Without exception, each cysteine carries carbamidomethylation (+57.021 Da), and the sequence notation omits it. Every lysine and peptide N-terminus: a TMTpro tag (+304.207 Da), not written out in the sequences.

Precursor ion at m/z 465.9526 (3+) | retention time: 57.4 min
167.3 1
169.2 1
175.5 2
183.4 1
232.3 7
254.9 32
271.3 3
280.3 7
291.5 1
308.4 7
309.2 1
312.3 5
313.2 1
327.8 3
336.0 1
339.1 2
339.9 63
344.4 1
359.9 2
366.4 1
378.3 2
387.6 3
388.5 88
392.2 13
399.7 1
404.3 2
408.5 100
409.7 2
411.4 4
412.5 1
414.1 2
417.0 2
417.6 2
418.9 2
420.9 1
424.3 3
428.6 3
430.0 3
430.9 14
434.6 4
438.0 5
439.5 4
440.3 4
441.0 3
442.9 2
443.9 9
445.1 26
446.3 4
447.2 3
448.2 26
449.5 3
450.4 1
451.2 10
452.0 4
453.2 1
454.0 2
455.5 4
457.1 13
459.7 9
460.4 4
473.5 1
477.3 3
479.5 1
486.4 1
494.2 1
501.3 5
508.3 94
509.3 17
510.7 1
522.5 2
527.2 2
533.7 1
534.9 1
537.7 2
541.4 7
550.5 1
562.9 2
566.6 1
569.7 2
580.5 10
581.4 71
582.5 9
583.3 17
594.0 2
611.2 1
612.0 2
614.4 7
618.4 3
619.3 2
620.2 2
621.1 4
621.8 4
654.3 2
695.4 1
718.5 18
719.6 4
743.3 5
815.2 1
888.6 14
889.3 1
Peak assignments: 254.9 y4(2+) | 312.3 y2 | 339.9 b3(2+) | 388.5 b4(2+) | 408.5 y7(2+) | 411.4 y3 | 412.5 y3 iso1 | 445.1 b5(2+) | 508.3 y4 | 509.3 y4 iso1 | 581.4 b2 | 582.5 b2 iso1 | 718.5 y6 | 719.6 y6 iso1 | 888.6 b5
Possible sequences:
1. YIPPIPVHR - 0.99
Formula: C61[13C]7H107N15[15N]2O14; Theoretical neutral mass: 1394.8359 Da; Cleavages seen: 6 of 8; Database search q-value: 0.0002

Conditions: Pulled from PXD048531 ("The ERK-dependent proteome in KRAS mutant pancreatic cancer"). The sample was taken from Homo sapiens. The digesting enzyme was trypsin. Instrument and fragmentation method: Orbitrap Fusion Lumos, CID. Fragment masses are of low resolution, good to about 0.5 m/z.